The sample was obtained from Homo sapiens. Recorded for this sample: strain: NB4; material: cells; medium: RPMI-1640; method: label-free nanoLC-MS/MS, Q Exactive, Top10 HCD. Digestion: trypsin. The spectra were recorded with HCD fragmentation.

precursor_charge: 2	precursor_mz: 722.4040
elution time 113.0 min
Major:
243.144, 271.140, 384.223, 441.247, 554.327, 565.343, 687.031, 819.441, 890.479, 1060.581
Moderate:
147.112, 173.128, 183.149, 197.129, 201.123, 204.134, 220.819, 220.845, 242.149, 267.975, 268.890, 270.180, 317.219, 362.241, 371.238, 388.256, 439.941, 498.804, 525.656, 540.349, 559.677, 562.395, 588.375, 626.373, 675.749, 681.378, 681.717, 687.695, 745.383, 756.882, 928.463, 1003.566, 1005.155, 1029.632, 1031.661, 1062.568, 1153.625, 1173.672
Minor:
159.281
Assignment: (+43.01)-GGLIGLAAC(+57.02)SIALGK (99%)
Mods: carbamylation on the N-terminus and carbamidomethylation on C9 | Molecular formula: C62H110N18O19S | Calculated mass: 1442.7915 Da | Error: +1.3 ppm | Explained intensity: 65% | Cleavages seen: 10 of 14 | Organism: Homo sapiens | Order not fixed by the main ion series: G1-L3, A8-C9, S10-I11
Peaks accounted for: y1 147.112; y2 204.134; y3 317.219; y4 388.256; y6 588.375; y8 819.441; y9 890.479; y10 1003.566; y11 1060.581; y12 1173.672; b3 271.140; b4 384.223; b5 441.247; b6 554.327; a3 243.144; SI-28 internal 173.128; SI internal 201.123; GLA internal 242.149